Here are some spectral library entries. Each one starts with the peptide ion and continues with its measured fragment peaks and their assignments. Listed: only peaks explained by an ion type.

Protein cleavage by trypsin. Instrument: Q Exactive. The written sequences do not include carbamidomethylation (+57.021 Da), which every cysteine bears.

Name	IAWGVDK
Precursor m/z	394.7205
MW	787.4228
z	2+
n            m/e          Abund %      Ion
1            129.103      64           y1-H2O
2            130.087      23           y1-NH3
3            147.113      48           y1
4            157.098      8            int. GV
5            157.134      100          a2
6            159.092      53           immonium W
7            185.129      21           b2
8            230.129      7            int. AW-CO
9            244.108      25           int. WG
10           244.130      16           y2-H2O
11           258.124      18           int. AW
12           262.140      65           y2
13           294.146      9            y5-NH3++
14           315.146      25           int. AWG
15           361.209      13           y3
16           418.231      50           y4
17           458.206      7            int. WGVD
18           604.310      26           y5
19           675.352      29           y6
Certainty: near certain, 99%

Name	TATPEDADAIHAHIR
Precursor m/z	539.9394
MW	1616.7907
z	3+
n            m/e          Abund %      Ion
1            102.055      5            immonium E
2            110.072      42           immonium H
3            145.098      75           a2
4            171.114      4            int. TP-CO
5            173.093      61           b2
6            175.120      25           y1
7            181.096      4            int. TP-H2O
8            187.072      6            int. DA
9            199.108      29           int. TP
10           209.105      11           int. HA
11           227.103      14           int. PE
12           274.140      5            b3
13           288.204      8            y2
14           302.098      6            int. DAD
15           322.186      5            int. AIH
16           328.152      5            int. TPE
17           342.131      20           int. PED
18           373.137      7            int. DADA
19           408.238      8            y3-NH3
20           425.263      23           y3
21           496.301      44           y4
22           528.194      9            int. PEDAD
23           599.233      7            int. PEDADA
24           633.359      100          y5
25           746.444      16           y6
26           817.481      32           y7
27           932.515      18           y8
28           1003.548     23           y9
29           1118.576     26           y10
30           1247.606     16           y11
31           1344.670     24           y12
Certainty: near certain, 99%

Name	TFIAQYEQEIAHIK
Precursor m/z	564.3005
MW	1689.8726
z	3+
n            m/e          Abund %      Ion
1            101.070      35           immonium Q
2            102.056      18           immonium E
3            110.072      30           immonium H
4            120.081      63           immonium F
5            129.103      20           y1-H2O
6            130.087      7            y1-NH3
7            136.076      42           immonium Y
8            147.113      14           y1
9            157.133      10           int. IA-CO
10           185.128      9            int. IA
11           200.104      15           int. AQ
12           209.104      9            int. AH
13           221.129      100          a2
14           249.124      26           b2
15           251.151      4            int. HI
16           260.198      5            y2
17           322.187      10           int. IAH
18           397.254      13           y3
19           468.293      11           y4
20           838.474      5            y7
21           1130.582     5            y9
Certainty: near certain, 99%

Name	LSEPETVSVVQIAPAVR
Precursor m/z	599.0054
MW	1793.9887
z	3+
n            m/e          Abund %      Ion
1            101.070      20           immonium Q
2            102.055      24           immonium E
3            141.102      13           int. AP-CO
4            169.097      20           int. AP
5            175.119      30           y1
6            183.113      23           b2-H2O
7            201.123      21           b2
8            227.103      22           int. EP
9            228.134      16           int. VQ
10           268.165      7            int. PAV
11           310.140      28           int. PET-H2O
12           328.150      24           int. PET
13           409.208      6            b4-H2O
14           425.251      20           y4-NH3
15           427.218      8            b4
16           442.278      98           y4
17           513.316      100          y5
18           538.254      6            b5-H2O
19           626.401      80           y6
20           737.428      22           y7-NH3
21           754.460      67           y7
22           825.394      6            b8-H2O
23           853.527      17           y8
Certainty: near certain, 99%

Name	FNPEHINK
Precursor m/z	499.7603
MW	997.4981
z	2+
n            m/e          Abund %      Ion
1            110.072      29           immonium H
2            120.081      100          immonium F
3            129.103      21           y1-H2O
4            130.087      9            y1-NH3
5            147.113      10           y1
6            223.156      7            int. HI-CO
7            245.093      12           b2-NH3
8            251.150      9            int. HI
9            261.157      8            y2
10           262.120      7            b2
11           267.109      4            int. EH
12           364.162      22           int. PEH
13           374.241      5            y3
14           477.248      7            int. PEHI
15           511.300      7            y4
16           591.290      4            int. PEHIN
17           737.394      20           y6
Certainty: near certain, 99%